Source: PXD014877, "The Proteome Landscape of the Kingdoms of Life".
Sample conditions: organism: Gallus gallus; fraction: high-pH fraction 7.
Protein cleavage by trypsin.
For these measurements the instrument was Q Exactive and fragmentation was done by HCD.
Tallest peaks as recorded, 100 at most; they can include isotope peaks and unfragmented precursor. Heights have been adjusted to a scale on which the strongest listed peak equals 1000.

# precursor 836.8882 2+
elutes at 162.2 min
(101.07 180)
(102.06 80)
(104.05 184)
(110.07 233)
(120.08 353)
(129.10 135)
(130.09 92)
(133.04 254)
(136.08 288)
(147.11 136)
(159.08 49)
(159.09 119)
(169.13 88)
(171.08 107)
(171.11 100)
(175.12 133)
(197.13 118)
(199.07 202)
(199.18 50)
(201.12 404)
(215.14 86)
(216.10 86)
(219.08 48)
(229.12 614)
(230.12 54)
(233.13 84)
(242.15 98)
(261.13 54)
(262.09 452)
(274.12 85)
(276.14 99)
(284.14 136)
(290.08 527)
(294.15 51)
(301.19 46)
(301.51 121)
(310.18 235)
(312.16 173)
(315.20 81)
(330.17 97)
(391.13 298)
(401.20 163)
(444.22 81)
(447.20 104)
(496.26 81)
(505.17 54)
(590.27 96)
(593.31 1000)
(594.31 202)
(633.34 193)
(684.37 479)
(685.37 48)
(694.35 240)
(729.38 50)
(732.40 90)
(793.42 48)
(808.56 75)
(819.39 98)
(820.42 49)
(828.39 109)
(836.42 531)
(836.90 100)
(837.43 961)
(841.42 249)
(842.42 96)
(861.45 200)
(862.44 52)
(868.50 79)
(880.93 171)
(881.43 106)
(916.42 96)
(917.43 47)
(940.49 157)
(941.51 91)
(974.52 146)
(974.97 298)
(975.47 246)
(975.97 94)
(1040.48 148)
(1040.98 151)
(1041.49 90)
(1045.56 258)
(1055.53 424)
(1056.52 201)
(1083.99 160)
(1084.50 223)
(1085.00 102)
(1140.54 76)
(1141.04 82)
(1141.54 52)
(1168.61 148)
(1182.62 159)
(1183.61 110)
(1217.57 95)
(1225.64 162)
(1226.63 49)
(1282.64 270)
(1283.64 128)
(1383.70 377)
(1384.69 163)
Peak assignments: 147.11 is y(1) | 310.18 is y(2) | 496.26 is y(3) | 593.31 is y(4) | 694.35 is y(5) | 841.42 is y(6) | 940.49 is y(7) | 1055.53 is y(8) | 1168.61 is y(9) | 1225.64 is y(10) | 1282.64 is y(11) | 1383.70 is y(12) | 290.08 is b(2) | 391.13 is b(3) | 505.17 is b(5) | 129.10 is y(1)-H2O | 130.09 is y(1)-NH3 | 133.04 is a(1) | 262.09 is a(2) | 828.39 is p-NH3^2 | 159.08 is int TG | 171.11 is int GI | 201.12 is int ID-CO | 216.10 is int TGG | 229.12 is int ID | 284.14 is int PW | 447.20 is int PWY | 102.06 is E immonium | 120.08 is F immonium | 136.08 is Y immonium | 159.09 is W immonium | 594.31 is y(4) iso1 | 842.42 is y(6) iso1 | 1056.52 is y(8) iso1 | 1283.64 is y(11) iso1 | 1384.69 is y(12) iso1
Sequence: C[Carbamidomethyl]ETGGIDVFTPWYK - 99%
Modifications: carbamidomethylation on C1
Precursor error: +0.9 ppm
Matched intensity: 49%
Bonds covered: 12 of 13
Protein: Nuclear cap-binding protein subunit 1 (NCBP1, Q5ZJZ6)
Protein positions: 731-744
Measured neutral mass: 1671.762 Da